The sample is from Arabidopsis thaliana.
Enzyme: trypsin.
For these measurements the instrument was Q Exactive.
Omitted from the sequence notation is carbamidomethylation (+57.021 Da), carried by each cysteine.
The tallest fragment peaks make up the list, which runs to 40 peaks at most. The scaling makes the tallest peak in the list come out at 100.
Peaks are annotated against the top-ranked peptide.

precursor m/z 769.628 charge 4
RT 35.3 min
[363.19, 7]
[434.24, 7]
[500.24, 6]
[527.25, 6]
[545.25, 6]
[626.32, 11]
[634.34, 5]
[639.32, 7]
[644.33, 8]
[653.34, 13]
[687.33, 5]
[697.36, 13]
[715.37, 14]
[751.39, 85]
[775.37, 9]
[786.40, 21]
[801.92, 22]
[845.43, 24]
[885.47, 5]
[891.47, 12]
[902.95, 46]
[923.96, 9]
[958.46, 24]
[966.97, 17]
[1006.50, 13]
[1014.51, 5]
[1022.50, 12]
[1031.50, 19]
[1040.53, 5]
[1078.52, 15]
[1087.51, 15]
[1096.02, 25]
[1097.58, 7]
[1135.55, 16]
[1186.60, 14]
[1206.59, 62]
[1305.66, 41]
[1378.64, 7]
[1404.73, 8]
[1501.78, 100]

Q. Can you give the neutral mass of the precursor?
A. It is 3074.483 Da, since (m/z − 1.00728) × 4 gives that value.

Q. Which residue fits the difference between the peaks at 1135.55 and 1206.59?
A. The residue matching the gap of 71.04 is alanine (A), residue mass 71.04.

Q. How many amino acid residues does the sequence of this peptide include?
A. Number of residues: 30.

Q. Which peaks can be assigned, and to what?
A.
363.19,y3+ +SEK
634.34,y6+ +TVA
891.47,y8+ +KE
1006.50,y9+ +D
1135.55,y10+ +E
1206.59,y11+ +A
1305.66,y12+ +V
653.34,y12++
1404.73,y13+ +V
1501.78,y14+ +P
751.39,y14++
801.92,y15++ +T
845.43,y16++ +S
902.95,y17++ +D
966.97,y18++ +Q
1031.50,y19++ +E
1096.02,y20++ +E
545.25,b6+
644.33,b7+ +V
715.37,b8+ +A
786.40,b9+ +A
885.47,b10+ +V
1014.51,b11+ +E
958.46,y18-NH3++
1022.50,y19-H2O++
1087.51,y20-NH3++
527.25,b6-H2O+
626.32,b7-H2O+
697.36,b8-H2O+

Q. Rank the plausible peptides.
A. ATGTDVVAAVEEQDSTPVVAEDKETVASEK
Confidence: high, 99%

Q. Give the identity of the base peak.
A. It is y14+ at m/z 1501.78: the last 14 residues (PVVAEDKETVASEK), charge 1+.

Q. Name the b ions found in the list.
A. b6, b7, b8, b9, b10 and b11.

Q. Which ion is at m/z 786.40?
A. The identity of the m/z 786.40 peak is b9+: the first 9 residues (ATGTDVVAA), charge 1+.

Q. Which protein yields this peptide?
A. Polyprotein of EF-Ts, chloroplastic (PETs, Q9SZD6), residues 74 to 103; it is shared, with other genes numbering 1.